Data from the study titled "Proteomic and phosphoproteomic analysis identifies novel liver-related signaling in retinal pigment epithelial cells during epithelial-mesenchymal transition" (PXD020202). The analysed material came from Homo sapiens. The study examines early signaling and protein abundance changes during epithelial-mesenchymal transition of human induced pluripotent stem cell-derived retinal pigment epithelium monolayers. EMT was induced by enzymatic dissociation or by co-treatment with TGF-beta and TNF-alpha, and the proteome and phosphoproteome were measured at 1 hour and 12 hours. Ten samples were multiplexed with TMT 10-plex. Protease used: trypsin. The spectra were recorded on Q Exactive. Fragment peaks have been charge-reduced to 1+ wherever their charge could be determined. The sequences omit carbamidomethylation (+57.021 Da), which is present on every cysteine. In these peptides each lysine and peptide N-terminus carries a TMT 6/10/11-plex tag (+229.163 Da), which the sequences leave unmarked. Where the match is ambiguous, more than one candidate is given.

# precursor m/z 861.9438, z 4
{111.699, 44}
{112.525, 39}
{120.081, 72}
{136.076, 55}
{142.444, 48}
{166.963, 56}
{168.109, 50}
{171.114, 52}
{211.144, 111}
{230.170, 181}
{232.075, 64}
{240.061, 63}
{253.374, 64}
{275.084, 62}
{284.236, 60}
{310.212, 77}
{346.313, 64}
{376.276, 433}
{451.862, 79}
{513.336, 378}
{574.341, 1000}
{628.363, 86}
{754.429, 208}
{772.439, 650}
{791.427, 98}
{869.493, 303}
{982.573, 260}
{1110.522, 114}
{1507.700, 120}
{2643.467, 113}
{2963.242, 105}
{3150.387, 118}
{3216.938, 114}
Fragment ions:
- y1, 376.276
- y2, 513.336
- y3, 628.363
- y4, 791.427
- y10, 1507.700
- b4, 574.341
- b6, 772.439
- b7, 869.493
- b8, 982.573
- b6-H2O, 754.429
- GL internal, 171.114
- PL internal, 211.144
- AC internal, 232.075
- PLV internal, 310.212
- imm(Y), 136.076
- cleaved tag, 230.170
Proposed sequence: SGTVPTPLVVGLGAACEVAQQEMEYDHK (prob. 90%)
Calculated mass: 3443.7471 Da
Precursor error: -0.3 ppm
Bond coverage: 9 of 27
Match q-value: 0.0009
From protein: Cysteine desulfurase (NFS1, Q9Y697)
Position in protein: 293-320
Protein's organism: Homo sapiens
Residues the ladder does not order: S1-V4, P5-T6, V9-V18, A19-E24